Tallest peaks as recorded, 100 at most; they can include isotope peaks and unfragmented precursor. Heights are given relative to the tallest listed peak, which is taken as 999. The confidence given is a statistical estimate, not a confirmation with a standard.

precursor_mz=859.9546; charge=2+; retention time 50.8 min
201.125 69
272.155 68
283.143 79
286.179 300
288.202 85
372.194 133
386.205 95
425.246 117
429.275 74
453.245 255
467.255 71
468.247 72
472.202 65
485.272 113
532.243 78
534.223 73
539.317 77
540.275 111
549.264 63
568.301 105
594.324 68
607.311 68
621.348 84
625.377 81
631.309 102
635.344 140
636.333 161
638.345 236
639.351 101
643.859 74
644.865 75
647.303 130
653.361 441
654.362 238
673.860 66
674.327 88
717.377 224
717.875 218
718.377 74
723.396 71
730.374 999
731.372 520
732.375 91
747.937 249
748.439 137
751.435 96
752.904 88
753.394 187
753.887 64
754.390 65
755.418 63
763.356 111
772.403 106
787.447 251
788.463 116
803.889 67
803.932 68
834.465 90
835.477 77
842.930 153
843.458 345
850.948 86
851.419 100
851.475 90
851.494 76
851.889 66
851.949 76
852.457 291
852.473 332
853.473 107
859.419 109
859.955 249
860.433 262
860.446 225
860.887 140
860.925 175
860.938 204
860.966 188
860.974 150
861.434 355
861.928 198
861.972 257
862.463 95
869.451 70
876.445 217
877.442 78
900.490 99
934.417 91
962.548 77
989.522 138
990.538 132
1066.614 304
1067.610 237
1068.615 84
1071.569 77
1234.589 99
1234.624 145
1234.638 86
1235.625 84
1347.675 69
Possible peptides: {"VNSALYDLIPETDIR": 0.99}
Mods: none | Molecular formula: C76H123N19O26 | Error: +3.5 ppm | Explained intensity: 27% | Bonds covered: 8 of 14 | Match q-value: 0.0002
Peak assignments:
y6 730.37
y6 M+1 731.37
y7 843.46
precursor++ 859.96
b8 876.45
y13++ 753.39
b9 989.52
b4 372.19
b5 485.27
b7 763.36
b6-NH3 631.31
y3-NH3 386.21
y6 M+2 732.38
y10 1234.64
precursor-H2O++ 850.95
y2 288.20
b3-H2O 283.14
b8 M+1 877.44
y9 1071.57
b5-NH3 468.25
b5-H2O 467.26

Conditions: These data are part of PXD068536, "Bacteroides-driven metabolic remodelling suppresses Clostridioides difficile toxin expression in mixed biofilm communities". The sample under study is from Phocaeicola dorei CL02T00C15. The study asks how Bacteroides species change Clostridioides difficile toxin expression in mixed biofilms. Proteomics compares Phocaeicola (Bacteroides) dorei biofilms grown alone with biofilms co-cultured with C. difficile, three biological replicates each. Sample conditions: strain: CL02T00C15; medium: SAB+ broth. enzyme=trypsin. Acquisition instrument: timsTOF Pro.